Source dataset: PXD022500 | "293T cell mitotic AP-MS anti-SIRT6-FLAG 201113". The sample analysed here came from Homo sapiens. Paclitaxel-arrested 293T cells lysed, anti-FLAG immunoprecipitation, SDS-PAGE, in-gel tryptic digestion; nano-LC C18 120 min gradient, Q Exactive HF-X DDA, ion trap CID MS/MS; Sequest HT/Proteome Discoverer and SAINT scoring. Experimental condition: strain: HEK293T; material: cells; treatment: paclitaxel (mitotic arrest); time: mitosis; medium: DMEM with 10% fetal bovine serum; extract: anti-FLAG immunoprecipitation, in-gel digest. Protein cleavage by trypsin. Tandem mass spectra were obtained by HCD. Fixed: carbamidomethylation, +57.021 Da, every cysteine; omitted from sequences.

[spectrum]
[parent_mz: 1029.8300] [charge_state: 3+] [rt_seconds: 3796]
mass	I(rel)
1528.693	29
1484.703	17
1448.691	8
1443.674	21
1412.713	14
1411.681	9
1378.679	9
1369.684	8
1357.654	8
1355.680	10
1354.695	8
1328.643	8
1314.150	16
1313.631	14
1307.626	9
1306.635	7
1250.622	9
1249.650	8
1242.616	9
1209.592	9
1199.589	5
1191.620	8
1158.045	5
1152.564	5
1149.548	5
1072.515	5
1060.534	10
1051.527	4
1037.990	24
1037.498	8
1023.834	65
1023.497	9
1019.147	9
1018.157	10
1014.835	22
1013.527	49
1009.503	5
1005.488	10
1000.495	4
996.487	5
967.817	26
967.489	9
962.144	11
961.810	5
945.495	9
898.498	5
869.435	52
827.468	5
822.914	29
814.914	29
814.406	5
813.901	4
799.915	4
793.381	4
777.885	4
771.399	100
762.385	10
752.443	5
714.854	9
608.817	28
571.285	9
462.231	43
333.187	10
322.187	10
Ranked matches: unassigned
Precursor neutral mass: 3086.468 Da